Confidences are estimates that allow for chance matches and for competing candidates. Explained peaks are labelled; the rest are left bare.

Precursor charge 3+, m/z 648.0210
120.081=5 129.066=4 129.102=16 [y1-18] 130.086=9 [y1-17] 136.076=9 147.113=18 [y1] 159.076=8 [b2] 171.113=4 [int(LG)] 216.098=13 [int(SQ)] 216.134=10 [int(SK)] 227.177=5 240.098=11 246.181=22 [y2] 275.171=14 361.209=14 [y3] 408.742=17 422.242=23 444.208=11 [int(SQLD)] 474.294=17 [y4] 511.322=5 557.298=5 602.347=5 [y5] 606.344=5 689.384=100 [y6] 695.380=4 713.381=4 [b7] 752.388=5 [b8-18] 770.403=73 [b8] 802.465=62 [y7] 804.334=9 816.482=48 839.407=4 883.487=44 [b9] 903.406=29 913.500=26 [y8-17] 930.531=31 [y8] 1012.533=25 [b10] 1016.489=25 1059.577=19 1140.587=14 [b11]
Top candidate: ASSKPELGLEQLSQLDVK
Confidence in the match: high, 99%
Other candidates: none
Theoretical neutral mass: 1941.0419 Da
Intensity explained: 69%
Order taken from the database: A1-S2, S3-L7

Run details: The study's record names Spodoptera frugiperda and Trichoplusia ni. Sample details: strain: High Five; material: cells; extract: tryptic peptides, high pH reversed-phase prefractionated; method: MaxQuant Andromeda peak list, HCD FTMS. Peptides were produced with trypsin as the protease. Multiply charged fragments may be listed at their singly charged m/z, since the data were charge-deconvoluted.